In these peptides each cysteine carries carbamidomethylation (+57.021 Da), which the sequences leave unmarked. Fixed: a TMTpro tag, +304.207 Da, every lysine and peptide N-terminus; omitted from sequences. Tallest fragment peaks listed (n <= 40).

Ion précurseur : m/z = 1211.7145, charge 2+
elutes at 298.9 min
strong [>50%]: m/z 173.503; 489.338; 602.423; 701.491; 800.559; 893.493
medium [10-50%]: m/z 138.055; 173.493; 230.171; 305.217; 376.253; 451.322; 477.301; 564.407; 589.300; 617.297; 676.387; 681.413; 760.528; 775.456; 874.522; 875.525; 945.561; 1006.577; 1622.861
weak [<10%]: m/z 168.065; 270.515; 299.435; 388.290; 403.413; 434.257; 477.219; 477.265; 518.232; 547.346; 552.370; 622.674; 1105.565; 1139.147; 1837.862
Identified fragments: whole tag (305.217) | b1 (376.253) | y1 (451.322) | b2 (489.338) | y2 (552.370) | b3 (602.423) | internal PYAEGV (617.297) | y3 (681.413) | b4 (701.491) | b5 (800.559) | y5 (893.493) | y6 (1006.577) | y12 (1622.861)
What it could be: {"ALIVVPYAEGVIPDETK": 0.99}
Chemical formula: C100[13C]14H186N20[15N]4O32 | Calculated monoisotopic mass: 2421.4016 Da | Matched intensity: 61%

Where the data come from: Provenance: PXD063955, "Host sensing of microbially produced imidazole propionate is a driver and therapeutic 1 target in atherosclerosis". The sample derives from Mus musculus. Protease used: trypsin. The measurements used Orbitrap Fusion as the mass spectrometer and HCD for fragmentation.